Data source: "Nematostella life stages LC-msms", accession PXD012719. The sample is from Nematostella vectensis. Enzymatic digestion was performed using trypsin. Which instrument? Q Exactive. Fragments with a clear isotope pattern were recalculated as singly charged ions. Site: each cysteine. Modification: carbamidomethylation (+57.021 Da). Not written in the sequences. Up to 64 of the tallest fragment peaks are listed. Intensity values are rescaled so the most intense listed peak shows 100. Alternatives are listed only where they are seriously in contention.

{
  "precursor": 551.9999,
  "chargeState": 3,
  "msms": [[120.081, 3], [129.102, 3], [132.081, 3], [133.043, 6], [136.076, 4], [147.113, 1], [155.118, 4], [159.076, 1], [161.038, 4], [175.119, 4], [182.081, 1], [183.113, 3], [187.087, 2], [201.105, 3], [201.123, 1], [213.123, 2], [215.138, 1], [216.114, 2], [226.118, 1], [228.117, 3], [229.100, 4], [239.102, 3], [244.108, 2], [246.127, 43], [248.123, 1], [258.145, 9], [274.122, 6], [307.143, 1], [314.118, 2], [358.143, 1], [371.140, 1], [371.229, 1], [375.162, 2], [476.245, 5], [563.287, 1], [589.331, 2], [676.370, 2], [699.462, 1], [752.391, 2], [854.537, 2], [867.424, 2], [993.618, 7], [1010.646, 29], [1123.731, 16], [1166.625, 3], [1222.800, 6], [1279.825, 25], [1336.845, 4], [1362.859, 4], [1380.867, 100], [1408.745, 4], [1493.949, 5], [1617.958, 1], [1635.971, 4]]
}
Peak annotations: 175.12 [y1], 699.46 [y6], 1010.65 [y9], 1123.73 [y10], 1222.80 [y11], 1279.83 [y12], 1380.87 [y13], 1493.95 [y14], 274.12 [b2], 993.62 [y9-NH3], 1362.86 [y13-H2O], 133.04 [a1], 246.13 [a2], 159.08 [internal TG], 215.14 [internal IT], 258.15 [internal TGV], 371.23 [internal ITGV]
Putative peptide: CITGVLPTLAALRLR
Conf.: 99%
Precursor error: +1.1 ppm
Explained intensity: 75%
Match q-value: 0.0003
Measured neutral mass: 1652.978 Da
Order not fixed by the main ion series: P7-L9, A10-L14